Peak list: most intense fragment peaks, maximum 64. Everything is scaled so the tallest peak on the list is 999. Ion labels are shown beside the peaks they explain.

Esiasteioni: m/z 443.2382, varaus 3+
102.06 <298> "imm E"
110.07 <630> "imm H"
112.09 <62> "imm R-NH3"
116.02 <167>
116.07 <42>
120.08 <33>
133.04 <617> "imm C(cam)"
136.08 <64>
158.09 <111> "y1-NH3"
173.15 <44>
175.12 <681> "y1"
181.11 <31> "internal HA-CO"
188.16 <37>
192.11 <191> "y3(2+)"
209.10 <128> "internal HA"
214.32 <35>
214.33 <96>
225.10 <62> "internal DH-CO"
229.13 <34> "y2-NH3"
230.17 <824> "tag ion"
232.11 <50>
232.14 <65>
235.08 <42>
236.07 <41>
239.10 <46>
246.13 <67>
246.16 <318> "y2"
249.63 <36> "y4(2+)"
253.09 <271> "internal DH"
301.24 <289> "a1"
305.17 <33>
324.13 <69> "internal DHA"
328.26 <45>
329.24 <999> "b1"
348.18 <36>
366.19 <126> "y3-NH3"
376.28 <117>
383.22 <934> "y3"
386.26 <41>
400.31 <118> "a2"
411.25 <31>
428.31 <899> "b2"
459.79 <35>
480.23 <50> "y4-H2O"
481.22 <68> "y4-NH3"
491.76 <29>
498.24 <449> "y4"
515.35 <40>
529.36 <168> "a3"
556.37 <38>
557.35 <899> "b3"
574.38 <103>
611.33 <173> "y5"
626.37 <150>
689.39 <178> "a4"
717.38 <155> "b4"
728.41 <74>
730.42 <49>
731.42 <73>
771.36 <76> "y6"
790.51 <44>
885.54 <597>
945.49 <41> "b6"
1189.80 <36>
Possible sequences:
* (tmt)-VVEC(cam)LDHAR (secure, 99%)
Modifications: a TMT 6/10/11-plex tag on the N-terminus and carbamidomethylation on C4
Mass error: +0.8 ppm
Matched intensity: 81%
Bonds covered: 8 of 8
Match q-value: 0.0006
Precursor neutral mass: 1326.693 Da

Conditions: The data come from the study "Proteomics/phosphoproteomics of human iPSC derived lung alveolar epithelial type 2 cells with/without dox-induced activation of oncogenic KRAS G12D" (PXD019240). The biological material was derived from Homo sapiens. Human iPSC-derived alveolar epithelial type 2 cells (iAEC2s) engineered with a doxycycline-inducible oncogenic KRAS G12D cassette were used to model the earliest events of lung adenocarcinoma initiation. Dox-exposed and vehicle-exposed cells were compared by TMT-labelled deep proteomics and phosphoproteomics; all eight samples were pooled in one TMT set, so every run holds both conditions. Sample details: strain: iPSC line with NKX2-1 GFP and SFTPC tdTomato reporters; material: iPSC-derived alveolar epithelial type 2 cells; genotype: doxycycline-inducible KRAS G12D in AAVS1; extract: whole proteome; tmt mix: doxycycline vs vehicle. Peptides were produced with trypsin as the protease. Spectra were acquired on Q Exactive HF-X. Fragment m/z values are singly charged equivalents where a charge could be assigned, and as recorded otherwise.